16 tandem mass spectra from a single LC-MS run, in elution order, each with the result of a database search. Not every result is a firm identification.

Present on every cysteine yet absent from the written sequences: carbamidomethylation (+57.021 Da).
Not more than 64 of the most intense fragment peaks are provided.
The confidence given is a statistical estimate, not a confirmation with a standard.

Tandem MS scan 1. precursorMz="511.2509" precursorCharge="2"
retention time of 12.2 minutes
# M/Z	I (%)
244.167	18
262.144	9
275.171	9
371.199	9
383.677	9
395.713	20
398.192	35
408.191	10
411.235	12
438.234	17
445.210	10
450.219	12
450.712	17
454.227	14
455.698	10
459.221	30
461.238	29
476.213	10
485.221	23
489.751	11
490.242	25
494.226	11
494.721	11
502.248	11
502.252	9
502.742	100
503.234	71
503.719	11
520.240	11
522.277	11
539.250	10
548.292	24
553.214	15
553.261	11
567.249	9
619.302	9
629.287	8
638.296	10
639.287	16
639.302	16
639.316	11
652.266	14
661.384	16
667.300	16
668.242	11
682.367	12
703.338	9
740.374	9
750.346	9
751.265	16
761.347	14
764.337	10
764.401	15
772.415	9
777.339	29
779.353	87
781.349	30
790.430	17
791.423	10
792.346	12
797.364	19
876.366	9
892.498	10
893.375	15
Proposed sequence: unknown
Neutral mass: 1020.487 Da

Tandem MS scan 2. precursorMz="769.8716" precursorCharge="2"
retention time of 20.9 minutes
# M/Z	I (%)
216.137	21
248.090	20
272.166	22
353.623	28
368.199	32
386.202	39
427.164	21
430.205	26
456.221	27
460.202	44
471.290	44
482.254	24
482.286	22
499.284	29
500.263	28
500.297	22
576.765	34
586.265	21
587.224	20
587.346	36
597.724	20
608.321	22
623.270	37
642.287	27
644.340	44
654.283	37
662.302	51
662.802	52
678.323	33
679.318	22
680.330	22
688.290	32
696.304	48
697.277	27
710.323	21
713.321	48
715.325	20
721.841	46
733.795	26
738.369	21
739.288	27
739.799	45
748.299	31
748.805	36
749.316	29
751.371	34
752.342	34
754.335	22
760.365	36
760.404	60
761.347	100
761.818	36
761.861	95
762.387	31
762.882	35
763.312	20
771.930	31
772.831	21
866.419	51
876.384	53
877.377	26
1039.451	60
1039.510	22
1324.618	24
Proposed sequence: TIGNLYYQEGDHK picked at isotope +1
Conf.: 0.99
Other contenders: none
Elemental formula: C68H100N18O23
Neutral mass: 1537.729 Da (M+1 peak)
Peak annotations:
m/z 272.166: b3
m/z 368.199: b4-H2O
m/z 386.202: b4
m/z 456.221: y4
m/z 471.290: a5
m/z 482.254: b5-NH3
m/z 499.284: b5
m/z 576.765: y9++
m/z 644.340: b6-H2O
m/z 662.302: y11++
m/z 662.802: y11++ isotope
m/z 696.304: b12++
m/z 710.323: y12-NH3++
m/z 713.321: y6
m/z 760.365: p-H2O++
m/z 876.384: y7
m/z 1039.451: y8

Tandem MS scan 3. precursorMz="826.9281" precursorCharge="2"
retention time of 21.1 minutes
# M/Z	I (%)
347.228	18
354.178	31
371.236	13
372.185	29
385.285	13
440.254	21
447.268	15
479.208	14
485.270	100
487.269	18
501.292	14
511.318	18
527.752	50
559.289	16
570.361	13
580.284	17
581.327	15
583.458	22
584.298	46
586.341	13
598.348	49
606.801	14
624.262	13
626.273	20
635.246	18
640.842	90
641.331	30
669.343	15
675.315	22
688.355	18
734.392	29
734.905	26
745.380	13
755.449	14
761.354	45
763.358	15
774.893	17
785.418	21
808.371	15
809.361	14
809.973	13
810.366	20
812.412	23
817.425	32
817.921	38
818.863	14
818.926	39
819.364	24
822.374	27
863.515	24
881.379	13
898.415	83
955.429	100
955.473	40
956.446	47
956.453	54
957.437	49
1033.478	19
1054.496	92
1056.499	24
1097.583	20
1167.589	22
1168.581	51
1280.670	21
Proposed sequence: NASVLIVGHSDNVGNR picked at isotope +1
Conf.: 0.90
Other contenders: none
Elemental formula: C68H114N24O24
Neutral mass: 1651.842 Da (M+1 peak)
Peak annotations:
m/z 354.178: b4-H2O
m/z 372.185: b4
m/z 485.270: b5
m/z 527.752: y10++
m/z 559.289: y5
m/z 570.361: a6
m/z 581.327: b6-NH3
m/z 584.298: y11++
m/z 598.348: b6
m/z 640.842: y12++
m/z 761.354: y7
m/z 817.425: p-H2O++
m/z 817.921: p-NH3++
m/z 881.379: y8-NH3
m/z 898.415: y8
m/z 955.429: y9
m/z 1054.496: y10
m/z 1167.589: y11
m/z 1280.670: y12

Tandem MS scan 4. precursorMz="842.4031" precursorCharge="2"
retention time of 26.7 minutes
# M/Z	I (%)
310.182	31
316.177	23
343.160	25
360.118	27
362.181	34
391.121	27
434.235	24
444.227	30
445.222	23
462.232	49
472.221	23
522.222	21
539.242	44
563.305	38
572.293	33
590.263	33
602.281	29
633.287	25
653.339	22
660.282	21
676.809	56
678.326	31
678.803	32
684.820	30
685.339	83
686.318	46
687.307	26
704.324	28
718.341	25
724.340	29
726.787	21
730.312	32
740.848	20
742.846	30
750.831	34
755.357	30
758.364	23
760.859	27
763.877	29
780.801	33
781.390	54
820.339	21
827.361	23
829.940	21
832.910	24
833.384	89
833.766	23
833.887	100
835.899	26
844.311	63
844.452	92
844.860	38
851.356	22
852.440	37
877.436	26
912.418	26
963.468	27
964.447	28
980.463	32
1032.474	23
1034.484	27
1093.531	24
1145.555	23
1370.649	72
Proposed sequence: no reliable match
Neutral mass: 1682.792 Da

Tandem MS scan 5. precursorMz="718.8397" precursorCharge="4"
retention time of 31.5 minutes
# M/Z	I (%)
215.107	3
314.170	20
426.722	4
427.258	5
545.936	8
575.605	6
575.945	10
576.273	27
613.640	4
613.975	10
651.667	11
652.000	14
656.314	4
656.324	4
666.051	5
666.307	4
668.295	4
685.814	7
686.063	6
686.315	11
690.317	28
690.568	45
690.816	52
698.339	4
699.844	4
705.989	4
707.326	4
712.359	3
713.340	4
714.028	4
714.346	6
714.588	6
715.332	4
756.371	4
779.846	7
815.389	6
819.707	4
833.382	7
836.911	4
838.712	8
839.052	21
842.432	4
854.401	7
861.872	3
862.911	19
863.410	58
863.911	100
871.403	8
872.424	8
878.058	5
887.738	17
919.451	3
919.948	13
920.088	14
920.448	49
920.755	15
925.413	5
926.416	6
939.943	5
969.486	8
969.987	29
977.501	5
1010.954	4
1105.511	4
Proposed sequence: LPFGGVGHSGIGAYHGQMSFDTFSHHK picked at isotope +1
Conf.: 0.85
Other contenders: none
Elemental formula: C130H183N37O36S
Neutral mass: 2871.330 Da (M+1 peak)
Peak annotations:
m/z 426.722: b9++
m/z 545.936: b17+++
m/z 666.051: y25++++
m/z 666.307: y25++++ isotope
m/z 690.317: y26++++
m/z 690.568: y26++++ isotope
m/z 690.816: y26++++ 2nd isotope
m/z 705.989: b21+++
m/z 714.346: p-NH3++++
m/z 756.371: y6
m/z 779.846: y13++
m/z 819.707: y23+++
m/z 838.712: y24+++
m/z 839.052: y24+++ isotope
m/z 863.410: b25+++
m/z 871.403: y7
m/z 887.738: y25+++
m/z 920.088: y26+++
m/z 925.413: y16++
m/z 1105.511: y9

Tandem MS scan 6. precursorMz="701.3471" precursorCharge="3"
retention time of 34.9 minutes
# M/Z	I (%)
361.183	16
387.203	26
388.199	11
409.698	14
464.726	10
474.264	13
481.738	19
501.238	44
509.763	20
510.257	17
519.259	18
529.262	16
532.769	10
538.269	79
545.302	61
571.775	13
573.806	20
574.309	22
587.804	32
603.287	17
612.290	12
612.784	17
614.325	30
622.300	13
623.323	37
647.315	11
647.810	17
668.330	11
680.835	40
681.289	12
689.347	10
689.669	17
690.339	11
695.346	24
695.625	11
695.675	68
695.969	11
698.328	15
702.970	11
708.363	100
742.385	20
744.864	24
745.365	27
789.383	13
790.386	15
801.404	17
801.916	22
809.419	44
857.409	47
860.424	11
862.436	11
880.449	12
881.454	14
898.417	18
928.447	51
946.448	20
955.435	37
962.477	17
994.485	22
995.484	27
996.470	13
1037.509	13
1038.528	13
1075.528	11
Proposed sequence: [Delta:H(2)C(2)]-IAAFHHDLSGVADQLNPDR
Conf.: 0.70
Other contenders: none
Neutral mass: 2101.019 Da
Peak annotations:
m/z 387.203: y3
m/z 409.698: b7++
m/z 464.726: y8++
m/z 501.238: y4
m/z 509.763: b9++
m/z 529.262: b10-H2O++
m/z 538.269: b10++
m/z 587.804: b11++
m/z 614.325: y5
m/z 623.323: b12++
m/z 680.835: b13++
m/z 695.346: p-H2O+++
m/z 695.675: p-NH3+++
m/z 742.385: y6
m/z 744.864: b14++
m/z 745.365: b14++ isotope
m/z 801.404: b15++
m/z 857.409: y7
m/z 928.447: y8
m/z 946.448: y17++
m/z 1075.528: b10

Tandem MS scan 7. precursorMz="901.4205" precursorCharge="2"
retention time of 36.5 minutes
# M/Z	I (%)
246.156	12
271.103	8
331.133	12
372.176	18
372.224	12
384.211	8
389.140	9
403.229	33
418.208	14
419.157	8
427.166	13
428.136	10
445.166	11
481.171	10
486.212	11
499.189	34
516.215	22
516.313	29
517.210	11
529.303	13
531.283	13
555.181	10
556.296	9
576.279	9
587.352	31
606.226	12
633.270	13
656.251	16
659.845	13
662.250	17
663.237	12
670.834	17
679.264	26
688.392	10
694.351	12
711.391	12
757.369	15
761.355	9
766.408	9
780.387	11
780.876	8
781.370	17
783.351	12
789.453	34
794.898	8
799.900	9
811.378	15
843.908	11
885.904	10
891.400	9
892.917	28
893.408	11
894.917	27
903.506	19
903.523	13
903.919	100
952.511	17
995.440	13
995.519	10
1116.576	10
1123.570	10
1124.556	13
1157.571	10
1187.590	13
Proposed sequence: N[Deamidated]QSNAYGNYTTAILDR
Conf.: 0.75
Other contenders: NQSN[Deamidated]AYGNYTTAILDR [0.20]; NQ[Deamidated]SNAYGNYTTAILDR [0.05]
Localization is not certain.
Neutral mass: 1800.826 Da
Peak annotations (best match):
m/z 403.229: y3
m/z 428.136: b4-NH3
m/z 445.166: b4
m/z 516.313: y4
m/z 587.352: y5
m/z 662.250: b6-NH3
m/z 670.834: y12-NH3++
m/z 679.264: b6
m/z 688.392: y6
m/z 789.453: y7
m/z 843.908: y15++
m/z 892.917: p-NH3++
m/z 952.511: y8
m/z 1123.570: y10

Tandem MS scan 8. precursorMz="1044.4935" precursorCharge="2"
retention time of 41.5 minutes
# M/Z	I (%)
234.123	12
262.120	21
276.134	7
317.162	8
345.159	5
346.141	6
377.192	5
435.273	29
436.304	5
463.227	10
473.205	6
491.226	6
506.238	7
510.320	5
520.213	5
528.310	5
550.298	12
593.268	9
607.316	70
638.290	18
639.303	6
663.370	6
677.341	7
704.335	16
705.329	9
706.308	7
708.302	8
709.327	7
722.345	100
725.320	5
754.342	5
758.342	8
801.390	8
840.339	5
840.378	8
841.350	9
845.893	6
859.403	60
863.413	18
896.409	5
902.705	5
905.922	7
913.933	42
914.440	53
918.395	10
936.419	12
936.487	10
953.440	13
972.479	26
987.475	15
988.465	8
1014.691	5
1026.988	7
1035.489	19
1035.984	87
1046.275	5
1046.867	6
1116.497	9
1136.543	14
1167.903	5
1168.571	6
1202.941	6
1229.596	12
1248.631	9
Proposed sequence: NFTQFSDLYIHN[Deamidated]GDFLR
Conf.: 0.99
Other contenders: none
Elemental formula: C96H134N24O29
Neutral mass: 2086.972 Da
Peak annotations:
m/z 234.123: a2
m/z 262.120: b2
m/z 276.134: int QF
m/z 345.159: b3-H2O
m/z 346.141: b3-NH3
m/z 435.273: y3
m/z 463.227: a4
m/z 473.205: b4-H2O
m/z 491.226: b4
m/z 550.298: y4
m/z 607.316: y5
m/z 638.290: b5
m/z 704.335: y6-H2O
m/z 705.329: y6-NH3
m/z 708.302: b6-NH3
m/z 722.345: y6
m/z 725.320: b6
m/z 840.339: b7
m/z 859.403: y7
m/z 863.413: y14++
m/z 913.933: y15++
m/z 914.440: y15++ isotope
m/z 936.419: b8-NH3
m/z 953.440: b8
m/z 972.479: y8
m/z 987.475: y16++
m/z 1035.489: p-H2O++
m/z 1035.984: p-NH3++
m/z 1116.497: b9
m/z 1229.596: b10
m/z 1248.631: y10

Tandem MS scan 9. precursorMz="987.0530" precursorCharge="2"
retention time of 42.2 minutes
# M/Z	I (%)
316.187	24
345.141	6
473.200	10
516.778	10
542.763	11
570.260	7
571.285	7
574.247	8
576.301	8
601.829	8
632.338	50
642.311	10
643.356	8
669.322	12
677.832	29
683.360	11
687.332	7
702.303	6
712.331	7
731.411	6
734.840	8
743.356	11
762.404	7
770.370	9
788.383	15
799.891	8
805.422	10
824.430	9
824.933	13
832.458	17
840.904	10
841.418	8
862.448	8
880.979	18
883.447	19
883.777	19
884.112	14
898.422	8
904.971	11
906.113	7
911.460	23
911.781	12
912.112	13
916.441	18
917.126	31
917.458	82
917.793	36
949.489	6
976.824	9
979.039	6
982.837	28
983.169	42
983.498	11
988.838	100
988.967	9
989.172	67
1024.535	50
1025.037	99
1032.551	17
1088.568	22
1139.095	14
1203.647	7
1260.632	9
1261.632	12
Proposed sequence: VILNN[Deamidated]SLSSVITVPMASVK
Conf.: 0.40
Other contenders: VILN[Deamidated]NSLSSVITVPMASVK [0.15]
Localization is not certain.
Neutral mass: 1972.091 Da
Peak annotations (best match):
m/z 316.187: y3-NH3
m/z 632.338: y6
m/z 731.411: y7
m/z 824.430: y16++
m/z 824.933: y16++ isotope
m/z 832.458: y8
m/z 880.979: y17++

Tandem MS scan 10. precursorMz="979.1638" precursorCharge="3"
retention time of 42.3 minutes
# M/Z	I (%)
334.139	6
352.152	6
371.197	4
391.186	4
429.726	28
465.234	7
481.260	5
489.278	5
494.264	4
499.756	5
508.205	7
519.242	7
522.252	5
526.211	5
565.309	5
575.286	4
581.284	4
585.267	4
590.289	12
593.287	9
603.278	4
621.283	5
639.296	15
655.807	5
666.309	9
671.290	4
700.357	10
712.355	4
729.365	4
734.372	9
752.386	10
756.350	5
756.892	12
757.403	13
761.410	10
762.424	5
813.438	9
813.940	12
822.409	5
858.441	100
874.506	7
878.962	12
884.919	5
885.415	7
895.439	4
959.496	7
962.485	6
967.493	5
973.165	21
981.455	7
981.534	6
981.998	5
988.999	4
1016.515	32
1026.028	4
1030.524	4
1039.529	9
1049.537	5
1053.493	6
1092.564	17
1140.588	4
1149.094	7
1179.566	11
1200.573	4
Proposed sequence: ISSTSYISN[Deamidated]GKFLLLMYGTPGTNSGAVR
Conf.: 0.80
Other contenders: none
Neutral mass: 2934.470 Da
Peak annotations:
m/z 334.139: int TSY-H2O
m/z 352.152: int TSY
m/z 371.197: b4-H2O
m/z 429.726: y9++
m/z 465.234: int TSYI
m/z 489.278: y5
m/z 499.756: y11-H2O++
m/z 581.284: y12-H2O++
m/z 590.289: y12++
m/z 621.283: b6-H2O
m/z 639.296: b6
m/z 655.807: y13++
m/z 700.357: b13++
m/z 712.355: y14++
m/z 734.372: b7-H2O
m/z 752.386: b7
m/z 756.892: b14++
m/z 813.438: b15++
m/z 813.940: b15++ isotope
m/z 858.441: y9
m/z 878.962: b16++
m/z 959.496: y10
m/z 973.165: p-H2O+++
m/z 988.999: b18++
m/z 1016.515: y11
m/z 1030.524: b19-H2O++
m/z 1039.529: b19++
m/z 1092.564: y21++
m/z 1140.588: y22-NH3++
m/z 1149.094: y22++
m/z 1179.566: y12

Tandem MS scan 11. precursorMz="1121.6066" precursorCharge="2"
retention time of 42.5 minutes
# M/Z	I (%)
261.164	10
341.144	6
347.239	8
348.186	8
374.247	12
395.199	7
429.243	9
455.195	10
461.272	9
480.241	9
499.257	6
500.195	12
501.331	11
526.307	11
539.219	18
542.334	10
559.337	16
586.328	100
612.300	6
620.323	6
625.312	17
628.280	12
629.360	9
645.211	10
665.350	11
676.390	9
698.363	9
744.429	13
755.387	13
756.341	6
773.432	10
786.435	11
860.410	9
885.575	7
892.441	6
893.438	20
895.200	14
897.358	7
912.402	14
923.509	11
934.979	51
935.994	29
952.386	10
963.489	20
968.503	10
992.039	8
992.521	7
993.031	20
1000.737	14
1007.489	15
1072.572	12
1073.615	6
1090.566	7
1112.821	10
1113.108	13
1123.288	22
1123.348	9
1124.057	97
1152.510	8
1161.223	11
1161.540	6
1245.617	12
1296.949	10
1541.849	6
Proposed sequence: unidentified
Neutral mass: 2241.199 Da

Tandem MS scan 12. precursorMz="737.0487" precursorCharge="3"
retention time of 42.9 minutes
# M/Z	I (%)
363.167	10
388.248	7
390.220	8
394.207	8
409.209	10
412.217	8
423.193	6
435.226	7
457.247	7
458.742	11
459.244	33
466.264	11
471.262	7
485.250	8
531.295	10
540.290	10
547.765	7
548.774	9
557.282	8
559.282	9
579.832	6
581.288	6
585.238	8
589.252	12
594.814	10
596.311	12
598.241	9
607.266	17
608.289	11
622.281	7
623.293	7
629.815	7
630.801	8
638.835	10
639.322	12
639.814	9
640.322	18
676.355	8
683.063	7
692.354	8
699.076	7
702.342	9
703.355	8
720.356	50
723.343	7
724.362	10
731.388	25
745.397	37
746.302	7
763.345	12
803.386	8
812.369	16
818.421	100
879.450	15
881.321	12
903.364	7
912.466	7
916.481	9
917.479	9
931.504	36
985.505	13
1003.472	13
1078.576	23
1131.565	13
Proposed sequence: LASYN[Deamidated]GIPVSQFLSEDVLQK
Conf.: 0.85
Other contenders: none
Elemental formula: C100H157N23O33
Neutral mass: 2208.124 Da
Peak annotations:
m/z 363.167: int SQF
m/z 388.248: y3
m/z 412.217: int PVSQ
m/z 435.226: b4
m/z 457.247: y8-H2O++
m/z 466.264: y8++
m/z 589.252: b6-H2O
m/z 594.814: y10-H2O++
m/z 607.266: b6
m/z 638.835: y11-NH3++
m/z 702.342: b7-H2O
m/z 720.356: b7
m/z 731.388: y6
m/z 745.397: y13++
m/z 818.421: y7
m/z 879.450: y16-NH3++
m/z 916.481: b9
m/z 917.479: b9 isotope
m/z 931.504: y8
m/z 985.505: b10-H2O
m/z 1078.576: y9
m/z 1131.565: b11

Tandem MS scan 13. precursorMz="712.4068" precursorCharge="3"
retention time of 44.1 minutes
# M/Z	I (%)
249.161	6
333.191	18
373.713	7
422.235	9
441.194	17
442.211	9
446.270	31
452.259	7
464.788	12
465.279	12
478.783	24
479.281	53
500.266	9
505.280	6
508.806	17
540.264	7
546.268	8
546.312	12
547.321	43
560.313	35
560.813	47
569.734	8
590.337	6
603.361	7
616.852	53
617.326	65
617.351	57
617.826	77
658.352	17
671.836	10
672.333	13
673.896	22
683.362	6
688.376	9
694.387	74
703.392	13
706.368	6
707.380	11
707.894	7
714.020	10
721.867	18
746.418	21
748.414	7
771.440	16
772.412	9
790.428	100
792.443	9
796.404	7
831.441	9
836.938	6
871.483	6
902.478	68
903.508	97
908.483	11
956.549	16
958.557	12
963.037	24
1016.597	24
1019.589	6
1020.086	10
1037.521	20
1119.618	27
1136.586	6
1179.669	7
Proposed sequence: PLAIVHDPLYIISNDLLTK
Conf.: 0.99
Other contenders: none
Elemental formula: C100H163N23O28
Neutral mass: 2134.199 Da
Peak annotations:
m/z 373.713: b7++
m/z 422.235: b8++
m/z 452.259: y8++
m/z 478.783: b9++
m/z 508.806: y9++
m/z 560.313: b10++
m/z 560.813: b10++ isotope
m/z 590.337: y10++
m/z 616.852: b11++
m/z 617.351: b11++ isotope
m/z 703.392: y6
m/z 746.418: b7
m/z 772.412: y7-H2O
m/z 790.428: y7
m/z 831.441: b15++
m/z 903.508: y8
m/z 956.549: b9
m/z 963.037: y17++
m/z 1016.597: y9
m/z 1019.589: y18++
m/z 1020.086: y18++ isotope
m/z 1119.618: b10
m/z 1179.669: y10

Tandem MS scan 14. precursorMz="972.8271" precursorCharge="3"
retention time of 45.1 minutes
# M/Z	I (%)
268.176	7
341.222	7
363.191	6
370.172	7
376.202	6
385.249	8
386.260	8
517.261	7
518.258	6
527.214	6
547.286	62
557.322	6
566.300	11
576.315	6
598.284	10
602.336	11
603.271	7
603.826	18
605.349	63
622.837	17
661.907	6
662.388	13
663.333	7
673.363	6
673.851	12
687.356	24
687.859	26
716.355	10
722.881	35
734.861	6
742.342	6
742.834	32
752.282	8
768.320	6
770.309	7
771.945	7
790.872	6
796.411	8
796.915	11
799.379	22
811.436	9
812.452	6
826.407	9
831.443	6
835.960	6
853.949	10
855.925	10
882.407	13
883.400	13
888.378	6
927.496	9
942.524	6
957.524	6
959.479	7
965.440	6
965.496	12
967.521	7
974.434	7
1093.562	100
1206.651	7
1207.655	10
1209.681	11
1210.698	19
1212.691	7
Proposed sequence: N[Deamidated]TYFNQITASTQGGLIIPGIYSLSNSR
Conf.: 0.75
Other contenders: NTYFN[Deamidated]QITASTQGGLIIPGIYSLSNSR [0.05]
Localization is not certain.
Neutral mass: 2915.459 Da
Peak annotations (best match):
m/z 518.258: int PGIYS
m/z 527.214: b4
m/z 547.286: y10++
m/z 576.315: y5
m/z 603.826: y11++
m/z 663.333: y6
m/z 752.282: b6-NH3
m/z 826.407: y7
m/z 882.407: b7
m/z 965.440: b8-H2O
m/z 967.521: y19++
m/z 1093.562: y10
m/z 1206.651: y11
m/z 1207.655: y11 isotope

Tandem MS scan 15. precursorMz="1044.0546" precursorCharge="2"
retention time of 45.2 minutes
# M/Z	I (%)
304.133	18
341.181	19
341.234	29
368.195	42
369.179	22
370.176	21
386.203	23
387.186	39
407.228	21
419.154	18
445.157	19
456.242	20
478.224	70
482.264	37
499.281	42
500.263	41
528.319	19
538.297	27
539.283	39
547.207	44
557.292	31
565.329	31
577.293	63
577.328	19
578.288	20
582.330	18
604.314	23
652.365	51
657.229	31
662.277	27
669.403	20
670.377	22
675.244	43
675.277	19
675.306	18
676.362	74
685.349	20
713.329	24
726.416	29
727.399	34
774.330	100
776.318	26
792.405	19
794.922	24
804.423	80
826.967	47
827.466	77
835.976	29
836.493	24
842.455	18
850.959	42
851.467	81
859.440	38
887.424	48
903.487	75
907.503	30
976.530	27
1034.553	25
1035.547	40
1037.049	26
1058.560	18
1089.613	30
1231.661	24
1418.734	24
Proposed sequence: N[Deamidated]ASILGLGEQSIVQVVTDSR
Conf.: 0.85
Other contenders: NASILGLGEQSIVQVVTDSR picked at isotope +1 [0.10]
The 1 Da shift has two readings: isotope or deamidation.
Elemental formula: C88H151N25O33
Neutral mass: 2086.095 Da
Peak annotations (best match):
m/z 369.179: b4-H2O
m/z 387.186: b4
m/z 478.224: y4
m/z 482.264: b5-H2O
m/z 539.283: b6-H2O
m/z 557.292: b6
m/z 577.293: y5
m/z 652.365: b7-H2O
m/z 670.377: b7
m/z 676.362: y6
m/z 727.399: b8
m/z 804.423: y7
m/z 842.455: y16-NH3++
m/z 850.959: y16++
m/z 851.467: y16++ isotope
m/z 903.487: y8
m/z 907.503: y17++
m/z 1231.661: y11

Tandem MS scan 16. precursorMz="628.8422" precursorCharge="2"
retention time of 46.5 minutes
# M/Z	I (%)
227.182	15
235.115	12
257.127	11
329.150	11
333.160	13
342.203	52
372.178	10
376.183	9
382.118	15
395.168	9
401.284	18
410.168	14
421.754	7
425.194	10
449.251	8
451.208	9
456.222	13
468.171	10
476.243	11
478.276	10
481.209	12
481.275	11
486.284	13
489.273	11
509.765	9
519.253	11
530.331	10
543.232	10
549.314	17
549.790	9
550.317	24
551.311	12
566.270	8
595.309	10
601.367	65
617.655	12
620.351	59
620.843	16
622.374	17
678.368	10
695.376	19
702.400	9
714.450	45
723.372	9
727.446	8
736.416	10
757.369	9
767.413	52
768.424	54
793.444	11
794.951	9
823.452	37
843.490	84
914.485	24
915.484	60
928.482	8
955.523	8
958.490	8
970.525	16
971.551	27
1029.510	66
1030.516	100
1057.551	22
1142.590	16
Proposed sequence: N[Deamidated]VAQEIAELIR
Conf.: 0.95
Other contenders: none
Elemental formula: C54H93N15O19
Neutral mass: 1255.670 Da
Peak annotations:
m/z 401.284: y3
m/z 486.284: y8++
m/z 530.331: y4
m/z 543.232: b5
m/z 601.367: y5
m/z 714.450: y6
m/z 843.490: y7
m/z 971.551: y8

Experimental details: Organism: Flavobacterium sp. F52. Recorded for this sample: strain: DSM2064 (UW101); material: whole cells; medium: minimal A medium with xyloglucan. Peptides were produced with trypsin as the protease. The mass spectrometer used for acquisition was Orbitrap Fusion.